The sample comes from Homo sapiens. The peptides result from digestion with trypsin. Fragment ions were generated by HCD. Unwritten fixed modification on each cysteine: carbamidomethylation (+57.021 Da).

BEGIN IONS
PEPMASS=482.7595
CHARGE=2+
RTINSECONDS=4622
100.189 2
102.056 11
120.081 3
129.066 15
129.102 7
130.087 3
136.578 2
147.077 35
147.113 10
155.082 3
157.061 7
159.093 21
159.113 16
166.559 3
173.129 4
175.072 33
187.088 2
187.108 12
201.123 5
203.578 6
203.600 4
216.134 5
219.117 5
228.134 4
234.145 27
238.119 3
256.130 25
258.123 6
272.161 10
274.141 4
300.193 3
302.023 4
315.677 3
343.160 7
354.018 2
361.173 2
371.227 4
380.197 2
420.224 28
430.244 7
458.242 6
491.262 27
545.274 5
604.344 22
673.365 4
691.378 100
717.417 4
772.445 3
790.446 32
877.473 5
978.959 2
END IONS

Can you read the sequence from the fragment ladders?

Precursor: m/z 482.7595; charge: 2+; neutral mass: 963.504 Da.

Reading the y ions from the C-terminus, with water plus a proton (19.018) as the start:
y1 147.113: +128.095 = K
y2 234.145: +87.032 = S
y3 420.224: +186.079 = W
y4 491.262: +71.038 = A
y5 604.344: +113.082 = L/I
y6 691.378: +87.034 = S
y7 790.446: +99.068 = V
y8 877.473: +87.027 = S
What remains between the final y ion and the whole peptide (MH+)? 87.04 = S

The b series is read from the N-terminus and starts from a proton (1.007):
b2 175.072: +174.065 = tentatively S + S
b3 274.141: +99.069 = V
b4 361.173: +87.032 = S

The matched peptide is SSVSLAWSK, calculated mass 963.503 Da. Note that the steps do not separate L from I.

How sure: very strong, 99%
Peak assignments: 691.378 y6, 147.077 a2, 175.072 b2, 790.446 y7, 420.224 y3, 234.145 y2, 491.262 y4, 256.130 b3-H2O, 604.344 y5, 159.093 W immonium, 159.113 internal-SV-CO, 187.108 internal-SV, 147.113 y1, 272.161 internal-SLA, 157.061 b2-H2O, 343.160 b4-H2O, 129.102 y1-H2O, 258.123 internal-AW, 458.242 internal-SLAW, 216.134 y2-H2O, 201.123 internal-SL, 877.473 y8, 673.365 y6-H2O, 173.129 internal-SL-CO, 274.141 b3, 371.227 internal-VSLA, 300.193 internal-VSL, 130.087 y1-NH3, 361.173 b4